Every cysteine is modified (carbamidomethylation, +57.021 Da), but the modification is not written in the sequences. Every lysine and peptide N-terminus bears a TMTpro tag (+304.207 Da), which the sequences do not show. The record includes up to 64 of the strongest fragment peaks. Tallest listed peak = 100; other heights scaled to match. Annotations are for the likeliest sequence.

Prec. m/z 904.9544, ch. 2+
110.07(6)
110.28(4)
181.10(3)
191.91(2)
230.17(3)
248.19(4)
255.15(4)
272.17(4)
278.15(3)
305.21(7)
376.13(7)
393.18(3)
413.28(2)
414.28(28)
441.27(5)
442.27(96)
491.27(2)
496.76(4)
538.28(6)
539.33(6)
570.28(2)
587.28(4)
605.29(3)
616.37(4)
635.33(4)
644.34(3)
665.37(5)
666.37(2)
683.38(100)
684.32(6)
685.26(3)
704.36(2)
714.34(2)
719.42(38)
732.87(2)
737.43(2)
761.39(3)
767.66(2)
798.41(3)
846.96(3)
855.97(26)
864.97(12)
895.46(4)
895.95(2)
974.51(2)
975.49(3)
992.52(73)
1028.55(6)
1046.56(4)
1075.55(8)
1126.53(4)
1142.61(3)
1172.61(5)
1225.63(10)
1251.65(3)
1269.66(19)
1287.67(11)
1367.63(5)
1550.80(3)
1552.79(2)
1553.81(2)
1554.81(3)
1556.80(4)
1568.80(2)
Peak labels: {"272.17": "y2+ +PR", "683.38": "y7+", "798.41": "y8+ +D", "895.46": "y9+ +P", "992.52": "y10+ +P", "496.76": "y10++", "442.27": "b1+ +H", "539.33": "b2+ +P", "1126.53": "b7+", "1367.63": "b10+ +PSG", "684.32": "b10++", "255.15": "y2-NH3+", "665.37": "y7-H2O+", "974.51": "y10-H2O+", "975.49": "y10-NH3+", "1075.55": "y11-H3PO4+", "538.28": "y11-H3PO4++", "1172.61": "y12-H3PO4+", "719.42": "b4-H3PO4+", "1028.55": "b7-H3PO4+", "1269.66": "b10-H3PO4+", "635.33": "b10-H3PO4++", "414.28": "a1+", "855.97": "p-H3PO4++", "895.95": "p-H2O++", "376.13": "PPT[+79.9663] internal", "685.26": "PPT[+79.9663]PPD internal", "110.07": "imm. H", "305.21": "cleaved tag"}
Call: HPPT[+79.9663]PPDPSGGLPR
Confidence: almost certain
Could also be: none close
PTMs: phosphorylation on T4 | Monoisotopic mass: 1807.8943 Da | Bonds covered: 8 of 13 | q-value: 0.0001 | Taxon: Mus musculus | Neutral mass: 1807.894 Da | Stretches of unproven order: P3-T4, P8-G10, G11-L12, P13-R14

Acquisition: Source organism: Mus musculus. Experimental condition: material: whole brain; time: postnatal day 21; extract: phosphopeptide immunoaffinity enrichment. The protease here was trypsin. Spectra were acquired by HCD fragmentation; the instrument was Orbitrap Fusion.